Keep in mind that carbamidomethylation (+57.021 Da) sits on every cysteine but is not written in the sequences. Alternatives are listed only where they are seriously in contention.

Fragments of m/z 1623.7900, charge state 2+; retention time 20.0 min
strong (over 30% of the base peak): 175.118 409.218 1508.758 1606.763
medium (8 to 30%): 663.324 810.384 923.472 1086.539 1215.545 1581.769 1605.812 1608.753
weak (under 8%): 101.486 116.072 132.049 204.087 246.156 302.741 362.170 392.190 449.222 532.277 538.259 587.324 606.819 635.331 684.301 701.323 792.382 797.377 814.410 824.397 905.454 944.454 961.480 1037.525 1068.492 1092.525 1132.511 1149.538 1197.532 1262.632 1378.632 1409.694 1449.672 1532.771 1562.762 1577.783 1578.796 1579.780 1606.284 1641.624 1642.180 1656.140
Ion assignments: y1 +R (175.118), y2 +A (246.156), y3 +Y (409.218), y4 +E (538.259), y5 +Y (701.323), y6 +L (814.410), y7 +F (961.480), y8 +M (1092.525), y9 +G (1149.538), y10 +L (1262.632), y11 +F (1409.694), y12 +V (1508.758), y3-NH3 (392.190), y5-NH3 (684.301), y6-NH3 (797.377), y7-NH3 (944.454), y9-NH3 (1132.511), y13-NH3 (1606.763), internal DVF (362.170), internal FLGM (449.222)
Top candidate: VESKDVCKNYAEAKDVFLGMFLYEYAR as its M+1 isotope
Est. probability: 0.90
Chemical formula: C147H221N35O44S2
Calculated monoisotopic mass: 3244.5573 Da
Cleavages seen: 12 of 26
From protein: Albumin (ALB, P02768)
Protein's organism: Homo sapiens
Residues whose order the peaks leave open: V1-D15

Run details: In terms of species, the sample is from Homo sapiens. The technique used to fragment the peptides was HCD.